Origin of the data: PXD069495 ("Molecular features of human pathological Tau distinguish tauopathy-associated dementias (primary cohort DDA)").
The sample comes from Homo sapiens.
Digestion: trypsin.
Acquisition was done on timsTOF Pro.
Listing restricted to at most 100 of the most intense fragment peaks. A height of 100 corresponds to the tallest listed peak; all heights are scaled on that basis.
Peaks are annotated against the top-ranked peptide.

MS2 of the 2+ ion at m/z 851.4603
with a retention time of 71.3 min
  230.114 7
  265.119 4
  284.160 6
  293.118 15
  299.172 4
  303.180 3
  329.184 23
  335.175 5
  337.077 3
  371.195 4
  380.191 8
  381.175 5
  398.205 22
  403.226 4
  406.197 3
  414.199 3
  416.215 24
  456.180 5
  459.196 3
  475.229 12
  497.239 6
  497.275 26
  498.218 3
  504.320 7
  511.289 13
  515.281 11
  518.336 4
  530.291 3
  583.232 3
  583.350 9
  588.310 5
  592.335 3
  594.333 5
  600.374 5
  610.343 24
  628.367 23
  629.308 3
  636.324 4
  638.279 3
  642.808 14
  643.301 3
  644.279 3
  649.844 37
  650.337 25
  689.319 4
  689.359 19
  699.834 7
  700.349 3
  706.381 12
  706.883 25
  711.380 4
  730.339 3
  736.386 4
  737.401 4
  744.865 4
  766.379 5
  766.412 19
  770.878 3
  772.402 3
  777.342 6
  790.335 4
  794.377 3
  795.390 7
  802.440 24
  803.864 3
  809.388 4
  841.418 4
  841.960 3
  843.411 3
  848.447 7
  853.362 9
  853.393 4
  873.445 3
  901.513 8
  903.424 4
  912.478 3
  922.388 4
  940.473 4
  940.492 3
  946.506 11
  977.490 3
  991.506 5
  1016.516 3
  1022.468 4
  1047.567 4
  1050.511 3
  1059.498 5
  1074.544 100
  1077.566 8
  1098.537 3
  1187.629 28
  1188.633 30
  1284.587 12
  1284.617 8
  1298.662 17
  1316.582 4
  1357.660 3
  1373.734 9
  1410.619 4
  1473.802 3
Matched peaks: [(230.114, "b(2)"), (329.184, "b(3)"), (398.205, "b(4)-18"), (416.215, "b(4)"), (497.275, "b(5)-18"), (504.320, "y(4)"), (515.281, "b(5)"), (600.374, "a(6)"), (628.367, "b(6)"), (848.447, "y(8)"), (977.490, "y(9)"), (1074.544, "y(10)"), (1187.629, "y(11)"), (1188.633, "y(11) 13C"), (1373.734, "y(13)")]
Top candidate: TQVSVLPEGGETPLFK 99%
Elemental formula: C77H124N18O25; Calculated mass: 1700.8985 Da; Mass error: +4.4 ppm; Bonds covered: 8 of 15; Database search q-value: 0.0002; Neutral mass: 1700.906 Da; Cleavage: one end was not made by the enzyme